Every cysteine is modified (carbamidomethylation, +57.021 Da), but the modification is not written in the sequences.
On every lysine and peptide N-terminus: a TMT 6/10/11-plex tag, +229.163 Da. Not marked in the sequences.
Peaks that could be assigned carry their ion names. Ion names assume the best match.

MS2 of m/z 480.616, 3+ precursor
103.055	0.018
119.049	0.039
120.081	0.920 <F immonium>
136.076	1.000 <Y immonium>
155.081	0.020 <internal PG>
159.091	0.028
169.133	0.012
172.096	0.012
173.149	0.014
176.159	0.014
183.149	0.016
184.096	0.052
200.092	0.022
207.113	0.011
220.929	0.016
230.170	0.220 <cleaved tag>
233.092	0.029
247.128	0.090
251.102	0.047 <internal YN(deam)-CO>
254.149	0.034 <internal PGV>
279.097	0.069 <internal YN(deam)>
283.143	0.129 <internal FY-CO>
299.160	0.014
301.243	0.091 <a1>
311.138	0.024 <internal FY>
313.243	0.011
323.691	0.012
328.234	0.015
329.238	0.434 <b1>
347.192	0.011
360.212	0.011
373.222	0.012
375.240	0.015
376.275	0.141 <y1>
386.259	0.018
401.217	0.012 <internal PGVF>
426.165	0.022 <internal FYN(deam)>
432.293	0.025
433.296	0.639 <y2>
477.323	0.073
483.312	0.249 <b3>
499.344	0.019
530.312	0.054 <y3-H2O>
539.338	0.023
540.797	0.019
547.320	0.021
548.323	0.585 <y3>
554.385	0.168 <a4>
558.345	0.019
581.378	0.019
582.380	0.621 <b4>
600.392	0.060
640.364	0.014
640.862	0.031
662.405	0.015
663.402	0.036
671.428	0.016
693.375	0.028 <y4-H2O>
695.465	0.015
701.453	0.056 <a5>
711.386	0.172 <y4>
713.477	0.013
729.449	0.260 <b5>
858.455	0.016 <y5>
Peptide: VPGVFYN(deam)GK
Reliability: almost certain
Modifications: deamidation on N7
Elemental formula: C63[13C]8H108N12[15N]2O17
Theoretical neutral mass: 1438.8226 Da
Share of listed intensity explained: 87%
Bond coverage: 7 of 8
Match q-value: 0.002
Protein's organism: Oceanidesulfovibrio marinus
Observed mass: 1438.826 Da
Stretches of unproven order: P2-G3

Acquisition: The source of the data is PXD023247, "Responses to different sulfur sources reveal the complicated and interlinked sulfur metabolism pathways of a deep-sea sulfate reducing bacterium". The sample was obtained from Oceanidesulfovibrio marinus. Conditions of this sample: run type: fraction series; strain: CS1; material: cells. The protein sample was treated with trypsin for digestion. How were the spectra acquired? On Q Exactive Plus, using HCD.